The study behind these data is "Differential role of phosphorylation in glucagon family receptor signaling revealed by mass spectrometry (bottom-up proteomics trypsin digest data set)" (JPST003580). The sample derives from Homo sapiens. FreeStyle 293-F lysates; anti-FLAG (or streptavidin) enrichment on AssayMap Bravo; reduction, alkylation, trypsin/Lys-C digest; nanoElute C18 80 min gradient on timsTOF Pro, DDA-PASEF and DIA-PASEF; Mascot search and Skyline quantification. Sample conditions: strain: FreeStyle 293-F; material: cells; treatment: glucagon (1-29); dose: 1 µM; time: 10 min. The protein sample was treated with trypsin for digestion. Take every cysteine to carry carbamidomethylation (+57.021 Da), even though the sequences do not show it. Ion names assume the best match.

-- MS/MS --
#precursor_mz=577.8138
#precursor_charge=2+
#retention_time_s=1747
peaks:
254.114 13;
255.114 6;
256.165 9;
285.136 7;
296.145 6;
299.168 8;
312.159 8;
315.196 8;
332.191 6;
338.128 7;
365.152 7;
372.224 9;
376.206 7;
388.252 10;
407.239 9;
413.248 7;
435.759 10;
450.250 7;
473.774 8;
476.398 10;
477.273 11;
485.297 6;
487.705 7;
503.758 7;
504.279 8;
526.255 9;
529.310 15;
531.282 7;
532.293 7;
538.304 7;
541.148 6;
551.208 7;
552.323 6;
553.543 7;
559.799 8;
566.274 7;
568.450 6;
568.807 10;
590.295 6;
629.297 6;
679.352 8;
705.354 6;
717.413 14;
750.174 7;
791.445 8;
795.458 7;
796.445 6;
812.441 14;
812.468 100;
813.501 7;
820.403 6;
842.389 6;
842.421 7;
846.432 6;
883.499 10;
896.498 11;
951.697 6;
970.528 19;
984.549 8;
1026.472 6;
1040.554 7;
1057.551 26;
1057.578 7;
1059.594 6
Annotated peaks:
y7+	812.47
y8+	883.50
y9+	970.53
y10+	1057.55
y10-NH3+	1040.55
b3-H2O+	254.11
prec-H2O++	568.81
Peptide call: PSSAPELQAVR (high)
Formula: C49H83N15O17 | Precursor mass error: +3.4 ppm | Intensity explained: 30% | Bonds covered: 4 of 10 | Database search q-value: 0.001 | From protein: Coatomer subunit epsilon (COPE, O14579) | Protein positions: 75-85 | Protein's organism: Homo sapiens | Measured neutral mass: 1153.613 Da